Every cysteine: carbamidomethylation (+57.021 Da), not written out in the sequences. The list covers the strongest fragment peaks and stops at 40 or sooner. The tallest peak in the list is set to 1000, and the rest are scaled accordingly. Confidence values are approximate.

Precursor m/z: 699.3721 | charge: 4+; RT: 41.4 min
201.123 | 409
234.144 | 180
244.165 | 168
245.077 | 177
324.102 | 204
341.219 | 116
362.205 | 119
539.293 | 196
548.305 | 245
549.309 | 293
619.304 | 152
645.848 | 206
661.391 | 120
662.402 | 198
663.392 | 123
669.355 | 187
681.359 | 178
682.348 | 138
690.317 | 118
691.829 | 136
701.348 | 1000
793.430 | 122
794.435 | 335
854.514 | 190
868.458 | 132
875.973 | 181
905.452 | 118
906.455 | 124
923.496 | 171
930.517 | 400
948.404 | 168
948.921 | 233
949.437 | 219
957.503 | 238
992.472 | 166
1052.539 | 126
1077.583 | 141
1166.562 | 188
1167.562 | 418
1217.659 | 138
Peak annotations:
y2: 234.144
y7: 681.359
y8: 794.435
y12: 1217.659
y17²⁺: 905.452
y19²⁺: 992.472
b7-NH3²⁺: 341.219
Match: KKGAIVTISSGSCCKPTPQLAAFSASK [low]
Precursor neutral mass: 2793.459 Da

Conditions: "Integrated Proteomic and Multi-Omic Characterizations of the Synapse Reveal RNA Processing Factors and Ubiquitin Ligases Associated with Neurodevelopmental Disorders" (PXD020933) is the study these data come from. Species in the dataset: Homo sapiens and Mus musculus. The study maps the composition of the excitatory synapse by proteomics of postsynaptic density (PSD) preparations from human iPSC-derived induced neurons and third-trimester fetal human cortex. It also maps the interactors of the neurodevelopmental disorder proteins CUL3 and DDX3X by immunoprecipitation from adult mouse cortex, with IgG as control. Proteolysis: trypsin. Spectra from Q Exactive, fragmentation method HCD.